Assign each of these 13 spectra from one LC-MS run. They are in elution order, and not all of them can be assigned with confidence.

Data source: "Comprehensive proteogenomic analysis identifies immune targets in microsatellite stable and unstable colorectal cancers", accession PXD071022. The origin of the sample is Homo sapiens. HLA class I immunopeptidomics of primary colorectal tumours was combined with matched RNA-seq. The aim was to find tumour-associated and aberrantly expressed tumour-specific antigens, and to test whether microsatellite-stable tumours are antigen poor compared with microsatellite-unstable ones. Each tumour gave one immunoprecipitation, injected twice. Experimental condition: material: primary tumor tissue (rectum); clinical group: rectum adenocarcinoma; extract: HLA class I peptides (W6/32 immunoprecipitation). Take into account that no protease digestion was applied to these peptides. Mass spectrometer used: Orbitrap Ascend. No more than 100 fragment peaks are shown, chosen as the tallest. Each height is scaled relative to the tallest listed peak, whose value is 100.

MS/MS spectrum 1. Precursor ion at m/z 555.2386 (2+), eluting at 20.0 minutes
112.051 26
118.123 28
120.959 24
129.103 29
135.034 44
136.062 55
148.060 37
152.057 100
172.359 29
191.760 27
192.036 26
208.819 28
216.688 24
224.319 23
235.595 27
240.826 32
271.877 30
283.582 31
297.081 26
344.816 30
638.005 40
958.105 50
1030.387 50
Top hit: no reliable match
Neutral mass: 1108.463 Da

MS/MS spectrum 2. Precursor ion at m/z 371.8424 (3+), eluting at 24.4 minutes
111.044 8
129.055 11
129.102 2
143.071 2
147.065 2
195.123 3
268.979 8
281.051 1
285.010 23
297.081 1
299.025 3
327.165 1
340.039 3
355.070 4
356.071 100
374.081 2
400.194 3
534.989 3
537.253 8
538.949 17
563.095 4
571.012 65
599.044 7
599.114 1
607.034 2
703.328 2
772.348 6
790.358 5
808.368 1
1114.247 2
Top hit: RQDHPSSMGV [90%]
Molecular formula: C44H72N16O16S
Precursor mass error: +1.9 ppm
Intensity explained: 6%
Species: Homo sapiens
Neutral mass: 1112.505 Da
Order taken from the database: R1-D3, P5-S7, M8-V10
Interpreted peaks: [(400.194, "b3+ +RQD"), (537.253, "b4+ +H"), (808.368, "b7+ +PSS"), (703.328, "b6-H2O+"), (790.358, "b7-H2O+")]

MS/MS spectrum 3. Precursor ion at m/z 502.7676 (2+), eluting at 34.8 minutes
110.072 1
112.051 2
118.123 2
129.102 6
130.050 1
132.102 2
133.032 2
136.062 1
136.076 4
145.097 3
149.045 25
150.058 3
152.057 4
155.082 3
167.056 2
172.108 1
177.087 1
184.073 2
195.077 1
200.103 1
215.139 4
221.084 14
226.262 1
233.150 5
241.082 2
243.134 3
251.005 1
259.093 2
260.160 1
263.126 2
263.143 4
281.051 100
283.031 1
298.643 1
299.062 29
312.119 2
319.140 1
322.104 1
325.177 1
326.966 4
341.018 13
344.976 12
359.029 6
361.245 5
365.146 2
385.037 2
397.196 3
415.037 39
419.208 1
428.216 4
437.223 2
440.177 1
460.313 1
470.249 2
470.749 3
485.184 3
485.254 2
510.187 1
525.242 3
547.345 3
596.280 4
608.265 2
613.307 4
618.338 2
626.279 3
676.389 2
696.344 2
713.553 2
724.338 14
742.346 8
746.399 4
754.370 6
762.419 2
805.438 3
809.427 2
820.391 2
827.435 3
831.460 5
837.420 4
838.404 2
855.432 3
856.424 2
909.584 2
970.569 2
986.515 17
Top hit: QAEESVKTL [90%]
Molecular formula: C42H73N11O17
Precursor mass error: +2.0 ppm
Intensity explained: 10%
Species: Homo sapiens
Neutral mass: 1003.521 Da
Order taken from the database: Q1-A2
Interpreted peaks: [(132.102, "y1+ +L"), (233.150, "y2+ +T"), (361.245, "y3+ +K"), (460.313, "y4+ +V"), (547.345, "y5+ +S"), (676.389, "y6+ +E"), (805.438, "y7+ +E"), (200.103, "b2+ +QA"), (437.223, "b8++"), (215.139, "y2-H2O+"), (312.119, "b3-NH3+"), (440.177, "b4-H2O+"), (626.279, "b6-H2O+"), (754.370, "b7-H2O+"), (428.216, "b8-H2O++"), (172.108, "a2+")]

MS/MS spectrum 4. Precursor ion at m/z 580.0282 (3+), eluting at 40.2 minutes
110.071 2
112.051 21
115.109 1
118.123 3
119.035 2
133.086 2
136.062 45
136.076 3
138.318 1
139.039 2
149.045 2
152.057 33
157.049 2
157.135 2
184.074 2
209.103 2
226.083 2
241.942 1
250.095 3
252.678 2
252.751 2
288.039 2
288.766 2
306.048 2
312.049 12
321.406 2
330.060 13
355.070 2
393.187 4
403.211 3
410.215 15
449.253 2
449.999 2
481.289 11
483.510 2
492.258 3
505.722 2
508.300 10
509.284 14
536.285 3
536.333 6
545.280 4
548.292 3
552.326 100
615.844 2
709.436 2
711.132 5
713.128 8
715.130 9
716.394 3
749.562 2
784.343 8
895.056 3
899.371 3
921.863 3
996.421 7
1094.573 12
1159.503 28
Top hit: no peptide assigned
Neutral mass: 1737.063 Da

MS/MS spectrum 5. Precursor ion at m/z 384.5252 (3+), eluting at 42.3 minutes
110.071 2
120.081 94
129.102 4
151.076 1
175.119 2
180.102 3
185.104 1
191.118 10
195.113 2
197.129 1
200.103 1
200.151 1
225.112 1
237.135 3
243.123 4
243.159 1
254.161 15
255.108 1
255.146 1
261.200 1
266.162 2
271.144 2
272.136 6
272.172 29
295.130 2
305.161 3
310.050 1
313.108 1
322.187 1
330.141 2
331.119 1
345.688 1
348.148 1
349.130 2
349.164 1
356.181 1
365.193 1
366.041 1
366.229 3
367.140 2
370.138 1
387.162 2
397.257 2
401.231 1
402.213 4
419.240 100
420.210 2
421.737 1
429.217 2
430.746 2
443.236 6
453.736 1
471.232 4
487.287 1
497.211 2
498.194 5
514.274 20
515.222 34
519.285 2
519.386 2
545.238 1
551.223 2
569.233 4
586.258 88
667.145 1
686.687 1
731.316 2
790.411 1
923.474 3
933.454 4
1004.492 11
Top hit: no reliable match
Neutral mass: 1150.554 Da

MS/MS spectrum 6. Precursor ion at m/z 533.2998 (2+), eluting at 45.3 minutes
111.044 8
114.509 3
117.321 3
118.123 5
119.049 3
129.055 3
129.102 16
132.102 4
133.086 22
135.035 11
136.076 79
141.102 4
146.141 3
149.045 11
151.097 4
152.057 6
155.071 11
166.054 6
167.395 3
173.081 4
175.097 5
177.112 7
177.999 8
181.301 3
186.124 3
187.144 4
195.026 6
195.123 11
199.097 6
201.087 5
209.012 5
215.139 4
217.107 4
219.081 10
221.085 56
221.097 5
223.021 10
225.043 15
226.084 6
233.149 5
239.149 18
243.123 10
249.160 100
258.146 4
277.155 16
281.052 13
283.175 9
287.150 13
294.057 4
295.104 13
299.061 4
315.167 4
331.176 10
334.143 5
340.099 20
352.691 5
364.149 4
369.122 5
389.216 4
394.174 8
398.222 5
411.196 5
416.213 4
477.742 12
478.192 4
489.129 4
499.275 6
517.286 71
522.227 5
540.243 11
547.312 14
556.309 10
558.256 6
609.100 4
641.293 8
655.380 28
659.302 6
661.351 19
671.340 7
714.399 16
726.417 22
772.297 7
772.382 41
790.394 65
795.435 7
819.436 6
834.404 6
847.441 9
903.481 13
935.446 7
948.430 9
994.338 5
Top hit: no confident match
Neutral mass: 1064.585 Da
Several fragments fit a peptide of similar m/z: YLENGKETL [z=2] - y1+ 132.102, y2+ 233.149, b2+ 277.155, y5+ 547.312, y6+ 661.351, y7+ 790.394, b7+ 834.404, y8+ 903.481, b8+ 935.446

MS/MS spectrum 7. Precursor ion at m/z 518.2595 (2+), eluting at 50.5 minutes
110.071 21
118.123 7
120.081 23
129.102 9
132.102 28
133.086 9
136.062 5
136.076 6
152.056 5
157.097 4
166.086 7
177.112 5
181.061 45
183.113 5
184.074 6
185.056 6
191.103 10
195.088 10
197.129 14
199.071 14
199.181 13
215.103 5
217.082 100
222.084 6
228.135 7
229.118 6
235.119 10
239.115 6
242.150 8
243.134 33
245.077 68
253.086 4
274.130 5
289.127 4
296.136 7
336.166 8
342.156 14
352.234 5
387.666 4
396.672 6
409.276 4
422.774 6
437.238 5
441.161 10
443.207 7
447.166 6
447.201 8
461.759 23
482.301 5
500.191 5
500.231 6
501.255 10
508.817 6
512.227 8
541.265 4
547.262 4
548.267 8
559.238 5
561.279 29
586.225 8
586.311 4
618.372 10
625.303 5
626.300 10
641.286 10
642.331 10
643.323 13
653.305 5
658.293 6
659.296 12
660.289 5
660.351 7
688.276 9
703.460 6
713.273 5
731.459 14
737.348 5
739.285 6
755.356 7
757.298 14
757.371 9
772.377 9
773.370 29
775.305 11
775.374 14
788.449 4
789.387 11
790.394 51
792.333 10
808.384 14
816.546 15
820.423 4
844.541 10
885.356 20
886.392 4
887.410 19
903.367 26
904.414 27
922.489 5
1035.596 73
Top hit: HPTPQVDEL [90%]
Molecular formula: C45H70N12O16
Precursor mass error: +1.1 ppm
Intensity explained: 16%
Species: Homo sapiens
Neutral mass: 1034.504 Da
Order taken from the database: H1-P2, P4-Q5
Interpreted peaks: [(132.102, "y1+ +L"), (235.119, "b2+ +HP"), (336.166, "b3+ +T"), (561.279, "b5+ +PQ"), (660.351, "b6+ +V"), (775.374, "b7+ +D"), (904.414, "b8+ +E"), (243.134, "y2-H2O+"), (642.331, "b6-H2O+"), (643.323, "b6-NH3+"), (110.071, "H immonium")]

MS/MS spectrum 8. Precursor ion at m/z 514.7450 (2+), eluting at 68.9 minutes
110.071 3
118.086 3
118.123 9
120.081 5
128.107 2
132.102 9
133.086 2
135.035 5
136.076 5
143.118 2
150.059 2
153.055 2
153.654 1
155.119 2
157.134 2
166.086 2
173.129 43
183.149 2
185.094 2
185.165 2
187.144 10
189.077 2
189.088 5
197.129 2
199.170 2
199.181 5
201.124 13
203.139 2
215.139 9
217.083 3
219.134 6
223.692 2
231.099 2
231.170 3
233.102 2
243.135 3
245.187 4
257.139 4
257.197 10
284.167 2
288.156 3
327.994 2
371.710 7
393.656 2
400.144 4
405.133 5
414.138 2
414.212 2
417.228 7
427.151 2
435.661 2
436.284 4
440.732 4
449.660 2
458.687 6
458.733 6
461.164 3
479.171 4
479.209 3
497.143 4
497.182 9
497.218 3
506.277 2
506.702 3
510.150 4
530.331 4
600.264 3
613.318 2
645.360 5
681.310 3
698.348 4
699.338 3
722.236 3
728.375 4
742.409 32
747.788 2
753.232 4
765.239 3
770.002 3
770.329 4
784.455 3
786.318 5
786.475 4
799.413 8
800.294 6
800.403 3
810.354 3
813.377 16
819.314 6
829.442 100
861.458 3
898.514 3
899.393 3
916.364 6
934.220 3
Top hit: unidentified
Neutral mass: 1027.475 Da

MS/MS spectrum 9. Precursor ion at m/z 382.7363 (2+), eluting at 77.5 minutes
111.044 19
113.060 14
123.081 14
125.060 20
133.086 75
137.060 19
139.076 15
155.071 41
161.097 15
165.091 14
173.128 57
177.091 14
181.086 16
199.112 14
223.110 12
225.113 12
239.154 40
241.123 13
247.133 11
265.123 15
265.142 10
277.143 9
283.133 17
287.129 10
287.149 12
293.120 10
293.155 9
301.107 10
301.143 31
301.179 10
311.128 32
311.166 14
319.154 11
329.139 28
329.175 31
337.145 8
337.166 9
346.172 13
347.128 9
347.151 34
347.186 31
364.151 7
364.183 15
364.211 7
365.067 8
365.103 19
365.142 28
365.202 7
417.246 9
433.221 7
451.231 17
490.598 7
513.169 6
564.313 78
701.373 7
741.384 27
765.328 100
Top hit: none found
Neutral mass: 763.458 Da

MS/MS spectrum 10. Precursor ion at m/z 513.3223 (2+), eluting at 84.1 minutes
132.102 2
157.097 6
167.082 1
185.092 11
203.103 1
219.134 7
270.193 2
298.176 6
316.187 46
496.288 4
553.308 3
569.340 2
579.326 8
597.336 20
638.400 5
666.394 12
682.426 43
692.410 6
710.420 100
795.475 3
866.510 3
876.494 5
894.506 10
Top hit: PRLETILAL [90%]
Molecular formula: C47H84N12O13
Precursor mass error: +1.9 ppm
Intensity explained: 61%
Neutral mass: 1024.630 Da
Order taken from the database: P1-E4, L7-A8
Interpreted peaks: [(132.102, "y1+ +L"), (496.288, "b4+"), (597.336, "b5+ +T"), (710.420, "b6+ +I"), (579.326, "b5-H2O+"), (692.410, "b6-H2O+"), (569.340, "a5+"), (682.426, "a6+"), (270.193, "int. RL")]

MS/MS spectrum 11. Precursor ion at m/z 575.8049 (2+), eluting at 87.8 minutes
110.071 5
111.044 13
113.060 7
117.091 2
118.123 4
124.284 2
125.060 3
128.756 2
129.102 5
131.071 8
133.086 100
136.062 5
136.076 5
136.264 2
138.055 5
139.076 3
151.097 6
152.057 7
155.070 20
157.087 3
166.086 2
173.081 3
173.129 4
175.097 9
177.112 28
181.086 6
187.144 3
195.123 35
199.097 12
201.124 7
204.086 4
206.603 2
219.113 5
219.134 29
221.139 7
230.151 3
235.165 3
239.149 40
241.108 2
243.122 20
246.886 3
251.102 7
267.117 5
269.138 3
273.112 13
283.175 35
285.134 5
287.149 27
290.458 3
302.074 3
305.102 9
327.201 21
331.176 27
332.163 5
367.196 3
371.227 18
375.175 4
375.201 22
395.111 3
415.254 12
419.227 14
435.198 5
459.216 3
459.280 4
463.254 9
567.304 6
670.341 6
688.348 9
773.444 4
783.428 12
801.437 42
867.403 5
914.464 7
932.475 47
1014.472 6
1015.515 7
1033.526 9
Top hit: KTIEDTLMTV [90%]
Molecular formula: C49H87N11O18S
Precursor mass error: +0.1 ppm
Intensity explained: 23%
Species: Homo sapiens
Neutral mass: 1149.595 Da
Order taken from the database: K1-T2, I3-T6
Interpreted peaks: [(219.134, "y2+ +TV"), (463.254, "y4+ +LM"), (230.151, "b2+ +KT"), (688.348, "b6+"), (801.437, "b7+ +L"), (932.475, "b8+ +M"), (1033.526, "b9+ +T"), (201.124, "y2-H2O+"), (332.163, "y3-H2O+"), (670.341, "b6-H2O+"), (783.428, "b7-H2O+"), (914.464, "b8-H2O+"), (1015.515, "b9-H2O+"), (773.444, "a7+")]

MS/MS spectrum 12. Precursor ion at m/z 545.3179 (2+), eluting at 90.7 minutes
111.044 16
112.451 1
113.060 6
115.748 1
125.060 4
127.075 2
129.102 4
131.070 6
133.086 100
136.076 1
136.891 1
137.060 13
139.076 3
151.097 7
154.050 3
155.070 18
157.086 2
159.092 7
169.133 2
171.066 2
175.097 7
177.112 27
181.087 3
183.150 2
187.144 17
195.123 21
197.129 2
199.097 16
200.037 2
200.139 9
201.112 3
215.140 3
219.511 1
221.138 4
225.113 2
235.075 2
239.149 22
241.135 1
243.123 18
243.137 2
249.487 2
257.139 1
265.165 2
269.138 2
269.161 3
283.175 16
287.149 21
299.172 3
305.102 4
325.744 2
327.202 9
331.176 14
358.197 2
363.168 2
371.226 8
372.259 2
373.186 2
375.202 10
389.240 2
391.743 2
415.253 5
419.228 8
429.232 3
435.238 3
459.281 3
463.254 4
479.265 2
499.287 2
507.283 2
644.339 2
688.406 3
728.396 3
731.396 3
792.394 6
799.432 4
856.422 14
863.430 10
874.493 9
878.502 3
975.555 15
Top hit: none found
Neutral mass: 1088.621 Da

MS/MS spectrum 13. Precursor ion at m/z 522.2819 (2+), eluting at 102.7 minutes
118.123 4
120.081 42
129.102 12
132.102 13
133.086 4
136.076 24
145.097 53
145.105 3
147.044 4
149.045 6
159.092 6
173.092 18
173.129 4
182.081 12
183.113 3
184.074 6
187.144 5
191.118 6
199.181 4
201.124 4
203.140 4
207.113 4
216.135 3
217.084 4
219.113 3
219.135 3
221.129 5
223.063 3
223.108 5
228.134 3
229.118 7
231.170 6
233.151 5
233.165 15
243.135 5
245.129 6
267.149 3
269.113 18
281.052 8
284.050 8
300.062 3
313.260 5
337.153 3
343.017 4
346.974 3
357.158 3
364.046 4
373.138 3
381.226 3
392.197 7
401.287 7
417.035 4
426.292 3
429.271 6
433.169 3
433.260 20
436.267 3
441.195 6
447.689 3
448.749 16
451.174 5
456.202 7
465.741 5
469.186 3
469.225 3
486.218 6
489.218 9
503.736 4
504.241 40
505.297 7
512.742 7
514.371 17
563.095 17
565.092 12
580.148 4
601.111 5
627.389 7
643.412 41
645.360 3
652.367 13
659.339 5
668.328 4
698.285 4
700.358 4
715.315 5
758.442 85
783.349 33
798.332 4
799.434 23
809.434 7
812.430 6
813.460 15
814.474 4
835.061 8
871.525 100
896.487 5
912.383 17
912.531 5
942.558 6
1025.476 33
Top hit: FPFFASSKL [80%]
Neutral mass: 1042.549 Da
Interpreted peaks: [(132.102, "y1+ +L"), (505.297, "y5+"), (652.367, "y6+ +F"), (799.434, "y7+ +F"), (896.487, "y8+ +P"), (448.749, "y8++"), (245.129, "b2+ +FP"), (392.197, "b3+ +F"), (120.081, "F immonium")]